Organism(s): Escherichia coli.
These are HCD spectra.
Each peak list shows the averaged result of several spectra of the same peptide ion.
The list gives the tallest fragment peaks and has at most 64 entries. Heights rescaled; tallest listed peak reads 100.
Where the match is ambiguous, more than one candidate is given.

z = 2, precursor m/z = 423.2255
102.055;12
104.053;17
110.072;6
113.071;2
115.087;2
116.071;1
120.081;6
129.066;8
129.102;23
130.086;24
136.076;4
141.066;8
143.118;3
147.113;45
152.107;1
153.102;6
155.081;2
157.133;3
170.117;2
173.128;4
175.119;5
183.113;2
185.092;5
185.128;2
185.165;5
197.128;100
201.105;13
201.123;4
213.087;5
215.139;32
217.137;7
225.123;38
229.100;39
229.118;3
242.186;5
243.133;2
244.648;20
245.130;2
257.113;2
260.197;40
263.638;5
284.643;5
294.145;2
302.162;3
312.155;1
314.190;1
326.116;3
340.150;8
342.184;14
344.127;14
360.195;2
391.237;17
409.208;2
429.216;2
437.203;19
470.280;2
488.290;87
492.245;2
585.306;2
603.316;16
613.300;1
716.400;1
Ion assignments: 147.113 is y1+, 260.197 is y2+, 391.237 is y3+, 488.290 is y4+, 244.648 is y4++, 603.316 is y5+, 302.162 is y5++, 716.400 is y6+, 243.133 is b2+, 129.102 is y1-H2O+, 130.086 is y1-NH3+, 242.186 is y2-H2O+, 470.280 is y4-H2O+, 585.306 is y5-H2O+, 225.123 is b2-H2O+, 340.150 is b3-H2O+, 437.203 is b4-H2O+, 102.055 is a1+, 215.139 is a2+, 185.092 is internal-DP-CO, 201.105 is internal-PM-CO, 201.123 is internal-LD-CO, 213.087 is internal-DP, 217.137 is internal-MI-CO, 229.100 is internal-PM, 229.118 is internal-LD, 245.130 is internal-MI, 342.184 is internal-PMI, 344.127 is internal-DPM, 104.053 is immonium M
Interpretation: ELDPMIK, 99%
Mods: none
Molecular formula: C37H64N8O12S
Theoretical neutral mass: 844.4364 Da
From protein: Formate acetyltransferase 1 (pflB, P09373)
Location: 129-135
Species: Escherichia coli
Order not shown by the fragments: none